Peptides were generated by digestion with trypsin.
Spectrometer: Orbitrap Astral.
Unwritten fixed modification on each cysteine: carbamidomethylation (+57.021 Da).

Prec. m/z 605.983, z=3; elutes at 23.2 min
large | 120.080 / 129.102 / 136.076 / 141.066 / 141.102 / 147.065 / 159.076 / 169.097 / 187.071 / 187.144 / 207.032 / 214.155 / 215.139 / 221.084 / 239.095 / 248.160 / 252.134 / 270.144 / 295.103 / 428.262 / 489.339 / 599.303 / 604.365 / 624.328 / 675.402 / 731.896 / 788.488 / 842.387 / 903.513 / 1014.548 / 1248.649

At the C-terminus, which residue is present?
Lysine (K).

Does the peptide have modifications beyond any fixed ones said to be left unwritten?
No, none.

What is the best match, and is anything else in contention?
ADPATISEQDIADLKTK [high, 99%]

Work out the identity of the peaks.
[(129.10, "y1-18"), (159.08, "a2"), (187.07, "b2"), (248.16, "y2"), (252.13, "PAT-18 internal"), (270.14, "PAT internal"), (489.34, "y4"), (599.30, "PATISE internal"), (604.37, "y5"), (624.33, "y11(2+)"), (675.40, "y6"), (788.49, "y7"), (903.51, "y8"), (1014.55, "y9-17")]

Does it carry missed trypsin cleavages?
1 (after K15).

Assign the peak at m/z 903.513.
m/z 903.513 is y8: the last 8 residues (DIADLKTK), charge 1+.

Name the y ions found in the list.
y2, y4, y5, y6, y7, y8 and y11.